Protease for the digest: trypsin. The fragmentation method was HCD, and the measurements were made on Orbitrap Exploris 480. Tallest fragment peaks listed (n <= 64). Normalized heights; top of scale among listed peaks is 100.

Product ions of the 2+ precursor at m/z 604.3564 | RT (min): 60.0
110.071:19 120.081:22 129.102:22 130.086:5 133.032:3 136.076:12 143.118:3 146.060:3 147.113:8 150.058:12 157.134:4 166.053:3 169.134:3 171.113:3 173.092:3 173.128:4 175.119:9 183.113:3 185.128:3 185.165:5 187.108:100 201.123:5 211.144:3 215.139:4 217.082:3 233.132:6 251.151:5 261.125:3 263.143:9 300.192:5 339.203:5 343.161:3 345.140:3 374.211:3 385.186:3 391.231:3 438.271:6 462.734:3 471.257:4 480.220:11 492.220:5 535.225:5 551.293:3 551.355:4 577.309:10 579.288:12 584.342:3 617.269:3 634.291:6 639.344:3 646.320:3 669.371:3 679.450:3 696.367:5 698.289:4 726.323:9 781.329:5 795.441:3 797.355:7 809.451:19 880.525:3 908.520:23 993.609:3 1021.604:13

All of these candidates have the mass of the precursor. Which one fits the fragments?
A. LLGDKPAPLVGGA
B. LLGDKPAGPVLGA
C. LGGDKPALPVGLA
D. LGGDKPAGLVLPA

(D)

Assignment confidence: 99%
Assigned peaks:
* 187.108 = y2
* 300.192 = y3
* 171.113 = b2
* 343.161 = b4
* 471.257 = b5
* 639.344 = b7
* 696.367 = b8
* 809.451 = b9
* 908.520 = b10
* 1021.604 = b11
* 143.118 = a2
* 880.525 = a10
* 993.609 = a11
* 339.203 = int. PAGL
* 438.271 = int. PAGLV
* 551.355 = int. PAGLVL